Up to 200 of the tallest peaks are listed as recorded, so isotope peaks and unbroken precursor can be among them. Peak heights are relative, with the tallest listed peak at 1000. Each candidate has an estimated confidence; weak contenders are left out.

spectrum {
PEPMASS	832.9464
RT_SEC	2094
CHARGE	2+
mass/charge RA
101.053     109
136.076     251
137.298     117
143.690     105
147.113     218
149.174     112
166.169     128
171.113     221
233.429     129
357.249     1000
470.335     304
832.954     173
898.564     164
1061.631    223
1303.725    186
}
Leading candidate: TPYNQYDSLILPLK
Estimated probability: 90%
Molecular formula: C78H121N17O23
Monoisotopic mass: 1663.8821 Da
Precursor error: -2.3 ppm
Bond coverage: 6 of 13
From protein: Oleate hydratase (CPZ25_004205, A0A4V1GLQ0)
Protein's organism: Eubacterium maltosivorans
Precursor neutral mass: 1663.878 Da
Stretches of unproven order: T1-Y3, N4-Q5, D7-I10, P12-L13
Assigned peaks: 136.076 (Imm-Y) | 147.113 (y1) | 171.113 (a2) | 357.249 (y3) | 470.335 (y4) | 832.954 (precursor++) | 898.564 (y8) | 1061.631 (y9) | 1303.725 (y11)

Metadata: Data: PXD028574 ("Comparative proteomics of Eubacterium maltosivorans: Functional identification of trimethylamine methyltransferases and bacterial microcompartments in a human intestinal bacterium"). Origin (species): Eubacterium maltosivorans. Peptides were generated by digestion with trypsin. Note that the data were acquired on Orbitrap Exploris 480 with HCD fragmentation.